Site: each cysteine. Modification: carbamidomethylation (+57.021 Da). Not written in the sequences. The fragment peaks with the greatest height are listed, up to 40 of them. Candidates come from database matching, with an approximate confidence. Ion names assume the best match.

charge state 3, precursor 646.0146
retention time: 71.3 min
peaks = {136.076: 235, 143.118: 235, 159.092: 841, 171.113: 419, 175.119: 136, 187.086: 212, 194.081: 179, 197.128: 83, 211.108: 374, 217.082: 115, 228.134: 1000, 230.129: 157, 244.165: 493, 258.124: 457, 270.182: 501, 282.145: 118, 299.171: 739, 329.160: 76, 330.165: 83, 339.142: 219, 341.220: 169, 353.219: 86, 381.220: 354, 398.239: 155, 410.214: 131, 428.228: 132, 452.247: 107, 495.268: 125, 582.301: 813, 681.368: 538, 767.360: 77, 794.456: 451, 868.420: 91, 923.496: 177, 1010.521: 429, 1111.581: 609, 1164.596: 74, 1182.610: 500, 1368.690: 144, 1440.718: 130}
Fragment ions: 244.165 = y2 | 381.220 = y3 | 495.268 = y4 | 582.301 = y5 | 681.368 = y6 | 794.456 = y7 | 923.496 = y8 | 1010.521 = y9 | 1111.581 = y10 | 1182.610 = y11 | 1368.690 = y12 | 228.134 = b2 | 299.171 = b3 | 398.239 = b4 | 1164.596 = y11-H2O | 211.108 = b2-NH3 | 282.145 = b3-NH3 | 143.118 = int AV-CO | 171.113 = int AV | 217.082 = int SE | 230.129 = int AW-CO | 258.124 = int AW | 270.182 = int AVV | 329.160 = int AWA | 330.165 = int SEL | 339.142 = int SNH | 341.220 = int AVVA | 428.228 = int VAWA | 159.092 = imm(W)
Interpretation: VQAVVAWATSELVSNHPK (high)
Mods: none
Bonds covered: 14 of 17
Neutral mass: 1935.022 Da
Order taken from the database: V1-Q2, V5-A6, P17-K18

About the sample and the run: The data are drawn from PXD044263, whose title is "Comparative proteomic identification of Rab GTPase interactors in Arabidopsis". Species sampled: Arabidopsis thaliana. Experimental condition: strain: Col-0; material: roots; treatment: naphthyl acetic acid; dose: 5 µM; time: 3 days after treatment (17 days growth); medium: 0.3x Murashige and Skoog, 1% sucrose, liquid; extract: anti-GFP co-immunoprecipitation of crosslinked microsomes. Protein cleavage by trypsin. MS instrument: Q Exactive.